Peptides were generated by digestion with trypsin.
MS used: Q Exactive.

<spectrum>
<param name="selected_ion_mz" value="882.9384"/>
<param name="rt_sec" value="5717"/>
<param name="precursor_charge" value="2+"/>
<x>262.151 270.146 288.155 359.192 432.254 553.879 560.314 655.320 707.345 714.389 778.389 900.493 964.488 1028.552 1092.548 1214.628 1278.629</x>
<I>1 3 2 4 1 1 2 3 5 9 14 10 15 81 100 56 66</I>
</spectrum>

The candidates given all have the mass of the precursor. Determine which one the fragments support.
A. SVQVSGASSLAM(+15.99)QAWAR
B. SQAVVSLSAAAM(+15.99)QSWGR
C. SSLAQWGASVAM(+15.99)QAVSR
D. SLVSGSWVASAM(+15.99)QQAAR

Select C (SSLAQWGASVAM(+15.99)QAVSR). Per candidate, the matched b and y ions number 0 for A, 0 for B, 10 for C and 0 for D.

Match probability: 0.99
Explained peaks: 262.15 = y2, 432.25 = y4, 560.31 = y5, 707.35 = y6, 778.39 = y7, 964.49 = y9, 1092.55 = y11, 1278.63 = y12, 288.16 = b3, 359.19 = b4, 714.39 = y7-CH4SO, 900.49 = y9-CH4SO, 1028.55 = y11-CH4SO, 1214.63 = y12-CH4SO, 270.15 = b3-H2O, 655.32 = b6-H2O